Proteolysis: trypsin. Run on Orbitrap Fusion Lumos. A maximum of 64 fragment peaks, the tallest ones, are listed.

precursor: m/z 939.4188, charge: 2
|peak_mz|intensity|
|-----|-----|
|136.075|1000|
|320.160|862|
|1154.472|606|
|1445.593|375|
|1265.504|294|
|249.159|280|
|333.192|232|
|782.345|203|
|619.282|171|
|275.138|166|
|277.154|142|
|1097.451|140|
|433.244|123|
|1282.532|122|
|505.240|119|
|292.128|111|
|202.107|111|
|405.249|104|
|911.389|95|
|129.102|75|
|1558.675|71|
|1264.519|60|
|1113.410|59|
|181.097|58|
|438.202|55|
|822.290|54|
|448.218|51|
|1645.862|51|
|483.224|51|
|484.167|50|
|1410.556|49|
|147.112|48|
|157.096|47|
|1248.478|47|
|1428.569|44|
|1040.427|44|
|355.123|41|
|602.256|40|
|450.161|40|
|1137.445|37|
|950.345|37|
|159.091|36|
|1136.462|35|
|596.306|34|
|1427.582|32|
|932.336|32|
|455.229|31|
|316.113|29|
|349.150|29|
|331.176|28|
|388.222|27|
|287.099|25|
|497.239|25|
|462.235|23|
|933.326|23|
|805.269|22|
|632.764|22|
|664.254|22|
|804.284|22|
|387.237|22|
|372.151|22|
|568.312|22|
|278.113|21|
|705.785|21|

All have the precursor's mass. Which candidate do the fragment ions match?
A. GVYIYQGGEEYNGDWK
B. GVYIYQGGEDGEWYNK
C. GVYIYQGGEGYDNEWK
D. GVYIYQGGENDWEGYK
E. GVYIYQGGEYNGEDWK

Best fit: A

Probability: 0.99
Fragment ions:
a2	129.10
immonium Y	136.08
y1	147.11
b2	157.10
immonium W	159.09
int. YI-CO	249.16
int. YI	277.15
int. YN	278.11
int. NGD	287.10
int. YQ	292.13
int. GEE	316.11
b3	320.16
y2	333.19
int. YQG	349.15
int. QGGE	372.15
a4	405.25
b4	433.24
y3	448.22
int. YNGD	450.16
int. IYQG	462.24
y4	505.24
a5	568.31
b5	596.31
y5-NH3	602.26
y5	619.28
y11-H2O(2+)	632.76
y6	782.35
y7	911.39
y8	1040.43
y9	1097.45
y10-H2O	1136.46
y10-NH3	1137.45
y10	1154.47
y11-H2O	1264.52
y11-NH3	1265.50
y11	1282.53
y12-H2O	1427.58
y12-NH3	1428.57
y12	1445.59
y13	1558.68